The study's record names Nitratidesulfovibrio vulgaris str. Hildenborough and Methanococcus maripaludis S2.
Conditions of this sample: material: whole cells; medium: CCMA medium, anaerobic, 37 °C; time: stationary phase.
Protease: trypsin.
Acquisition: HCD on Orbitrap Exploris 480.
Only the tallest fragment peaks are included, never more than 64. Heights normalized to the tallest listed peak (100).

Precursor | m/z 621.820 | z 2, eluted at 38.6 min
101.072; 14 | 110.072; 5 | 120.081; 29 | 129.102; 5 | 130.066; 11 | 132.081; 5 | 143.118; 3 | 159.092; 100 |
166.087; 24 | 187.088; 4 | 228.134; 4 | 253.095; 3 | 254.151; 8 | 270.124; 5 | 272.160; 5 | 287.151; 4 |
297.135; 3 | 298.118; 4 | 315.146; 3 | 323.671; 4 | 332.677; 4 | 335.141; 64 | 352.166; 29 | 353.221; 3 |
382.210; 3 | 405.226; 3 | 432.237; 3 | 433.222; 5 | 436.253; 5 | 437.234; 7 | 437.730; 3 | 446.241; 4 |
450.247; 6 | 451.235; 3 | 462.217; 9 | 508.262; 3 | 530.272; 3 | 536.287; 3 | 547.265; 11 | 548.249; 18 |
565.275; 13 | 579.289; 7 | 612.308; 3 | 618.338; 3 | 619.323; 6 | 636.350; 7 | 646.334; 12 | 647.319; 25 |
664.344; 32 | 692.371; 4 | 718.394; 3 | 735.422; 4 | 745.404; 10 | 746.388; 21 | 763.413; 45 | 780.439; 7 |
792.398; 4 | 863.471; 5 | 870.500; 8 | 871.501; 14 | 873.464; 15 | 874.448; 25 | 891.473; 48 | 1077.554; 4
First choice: QALHDVVQWF
Est. probability: 99%
PTMs: none | Elemental formula: C59H83N15O15 | Calculated mass: 1241.6193 Da | Intensity explained: 75% | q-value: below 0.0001 | Species: Nitratidesulfovibrio vulgaris | Precursor neutral mass: 1241.625 Da
Ions assigned: imm. W = 159.092, b8 = 891.473, b7 = 763.413, b6 = 664.344, imm. F = 120.081, y2 = 352.166, b8-NH3 = 874.448, b6-NH3 = 647.319, y1 = 166.087, b7-NH3 = 746.388, b5-NH3 = 548.249, b8-H2O = 873.464, a1 = 101.072, b5 = 565.275, b6-H2O = 646.334, b5-H2O = 547.265, b7-H2O = 745.404, y3-H2O = 462.217, a6 = 636.350, b8-H2O++ = 437.234, y4 = 579.289, b4 = 450.247, imm. H = 110.072, a8 = 863.471, b4-NH3 = 433.222, b6++ = 332.677, a7 = 735.422, internal VQ = 228.134, b6-H2O++ = 323.671, b9 = 1077.554, b8++ = 446.241, internal QW-CO = 287.151, internal HDVV = 451.235, b9-H2O++ = 530.272, b7++ = 382.210, internal QW = 315.146, internal HD = 253.095, b8-NH3++ = 437.730, b4-H2O = 432.237